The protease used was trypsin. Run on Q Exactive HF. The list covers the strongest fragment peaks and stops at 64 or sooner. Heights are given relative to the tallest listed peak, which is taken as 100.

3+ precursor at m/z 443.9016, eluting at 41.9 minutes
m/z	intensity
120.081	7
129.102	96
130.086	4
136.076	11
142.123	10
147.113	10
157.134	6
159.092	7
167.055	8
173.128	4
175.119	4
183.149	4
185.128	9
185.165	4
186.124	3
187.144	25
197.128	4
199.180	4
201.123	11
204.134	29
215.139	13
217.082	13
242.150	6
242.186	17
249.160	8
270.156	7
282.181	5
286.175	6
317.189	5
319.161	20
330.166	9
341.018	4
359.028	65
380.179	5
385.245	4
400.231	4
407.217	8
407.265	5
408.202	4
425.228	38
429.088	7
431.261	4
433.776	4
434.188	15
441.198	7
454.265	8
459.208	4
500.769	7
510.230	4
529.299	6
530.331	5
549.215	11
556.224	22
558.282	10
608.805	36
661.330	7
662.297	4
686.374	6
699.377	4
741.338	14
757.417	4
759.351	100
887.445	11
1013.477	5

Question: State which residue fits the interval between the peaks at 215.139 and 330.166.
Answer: The separation is 115.027, consistent with aspartate (D) at residue mass 115.027.

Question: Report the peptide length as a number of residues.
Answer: 12 amino acid residues.

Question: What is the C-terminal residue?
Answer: Lysine, K.

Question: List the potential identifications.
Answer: ITDLKPLDDN(deam)GK - firm

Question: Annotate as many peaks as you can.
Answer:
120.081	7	unassigned
129.102	96	y1-H2O
130.086	4	y1-NH3
136.076	11	unassigned
142.123	10	unassigned
147.113	10	y1
157.134	6	unassigned
159.092	7	unassigned
167.055	8	unassigned
173.128	4	unassigned
175.119	4	unassigned
183.149	4	unassigned
185.128	9	unassigned
185.165	4	unassigned
186.124	3	y2-H2O
187.144	25	a2
197.128	4	b2-H2O
199.180	4	unassigned
201.123	11	unassigned
204.134	29	y2
215.139	13	b2
217.082	13	int. TD
242.150	6	unassigned
242.186	17	int. LK
249.160	8	unassigned
270.156	7	unassigned
282.181	5	unassigned
286.175	6	b5++
317.189	5	unassigned
319.161	20	y3
330.166	9	b3
341.018	4	unassigned
359.028	65	unassigned
380.179	5	y7++
385.245	4	unassigned
400.231	4	unassigned
407.217	8	unassigned
407.265	5	unassigned
408.202	4	unassigned
425.228	38	unassigned
429.088	7	unassigned
431.261	4	unassigned
433.776	4	unassigned
434.188	15	y4
441.198	7	int. PLDD
454.265	8	int. DLKP
459.208	4	unassigned
500.769	7	y9++
510.230	4	unassigned
529.299	6	unassigned
530.331	5	unassigned
549.215	11	y5
556.224	22	int. PLDDN(deam)
558.282	10	y10++
608.805	36	y11++
661.330	7	unassigned
662.297	4	y6
686.374	6	unassigned
699.377	4	unassigned
741.338	14	y7-H2O
757.417	4	unassigned
759.351	100	y7
887.445	11	y8
1013.477	5	unassigned

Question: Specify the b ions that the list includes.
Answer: b2, b3 and b5.

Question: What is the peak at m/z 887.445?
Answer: The peak at m/z 887.445 belongs to y8, i.e. the last 8 residues (KPLDDNGK), charge 1+.

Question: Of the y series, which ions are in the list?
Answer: y1, y2, y3, y4, y5, y6, y7, y8, y9, y10 and y11.

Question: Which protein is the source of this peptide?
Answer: RRM domain-containing protein (CAALFM_C504470CA, Q5AK88), residues 28 to 39.